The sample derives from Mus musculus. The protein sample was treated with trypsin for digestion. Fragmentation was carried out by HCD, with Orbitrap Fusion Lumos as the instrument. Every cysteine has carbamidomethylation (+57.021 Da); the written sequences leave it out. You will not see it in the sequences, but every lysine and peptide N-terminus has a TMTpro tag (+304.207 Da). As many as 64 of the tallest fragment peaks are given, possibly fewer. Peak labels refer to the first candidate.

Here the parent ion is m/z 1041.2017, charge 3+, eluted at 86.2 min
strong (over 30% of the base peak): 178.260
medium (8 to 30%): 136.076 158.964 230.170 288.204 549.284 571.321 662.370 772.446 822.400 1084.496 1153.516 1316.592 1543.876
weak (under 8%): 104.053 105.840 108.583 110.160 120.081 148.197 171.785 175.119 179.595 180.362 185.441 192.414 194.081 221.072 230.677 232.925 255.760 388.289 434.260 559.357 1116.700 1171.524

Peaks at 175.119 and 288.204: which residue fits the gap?
The match is leucine or isoleucine (L/I): gap 113.085, residue mass 113.084.

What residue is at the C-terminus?
Arginine, symbol R.

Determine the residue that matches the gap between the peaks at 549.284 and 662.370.
Gap 113.086: leucine or isoleucine (L/I), residue mass 113.084.

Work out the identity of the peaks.
175.119 -> y1, 288.204 -> y2, 571.321 -> y5, 1116.700 -> y7, 1543.876 -> y11, 772.446 -> y11 2+, 434.260 -> b1, 549.284 -> b2, 662.370 -> b3, 822.400 -> b4, 1084.496 -> b6, 1171.524 -> b7, 1153.516 -> b7-H2O, 1316.592 -> b8-H2O, 104.053 -> immonium M, 120.081 -> immonium F, 136.076 -> immonium Y

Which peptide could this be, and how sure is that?
EDLCFDSYMIPTNDLKPGELR, probability 99%